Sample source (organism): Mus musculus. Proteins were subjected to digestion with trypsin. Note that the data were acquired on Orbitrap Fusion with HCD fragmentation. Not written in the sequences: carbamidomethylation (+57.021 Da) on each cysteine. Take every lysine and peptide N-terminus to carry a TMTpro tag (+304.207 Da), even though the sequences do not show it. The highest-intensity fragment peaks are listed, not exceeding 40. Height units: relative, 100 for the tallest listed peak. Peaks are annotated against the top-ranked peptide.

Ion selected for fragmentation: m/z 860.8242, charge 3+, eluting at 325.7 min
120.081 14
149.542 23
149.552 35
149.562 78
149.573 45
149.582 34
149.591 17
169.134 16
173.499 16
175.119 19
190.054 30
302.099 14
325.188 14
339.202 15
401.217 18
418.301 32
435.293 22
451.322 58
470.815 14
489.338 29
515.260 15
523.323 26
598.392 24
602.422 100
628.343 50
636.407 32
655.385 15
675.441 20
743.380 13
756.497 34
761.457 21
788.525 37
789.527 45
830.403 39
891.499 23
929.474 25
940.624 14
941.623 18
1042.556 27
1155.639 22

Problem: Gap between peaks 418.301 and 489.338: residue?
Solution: Subtraction gives 71.037, which matches the residue mass of alanine (A) (71.037).

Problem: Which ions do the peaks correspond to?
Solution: 175.119: y1; 401.217: y3; 515.260: y4; 628.343: y5; 830.403: y7; 929.474: y8; 1042.556: y9; 1155.639: y10; 418.301: b1; 489.338: b2; 602.422: b3; 756.497: b5; 940.624: b7; 325.188: int(LNP); 339.202: int(AIPG)

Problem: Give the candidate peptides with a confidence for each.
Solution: IAIPGLAGAGNSVLLVSN(deam)LNPER 99%

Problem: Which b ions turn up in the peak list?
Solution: b1, b2, b3, b5 and b7.

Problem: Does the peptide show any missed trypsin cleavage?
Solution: No, none.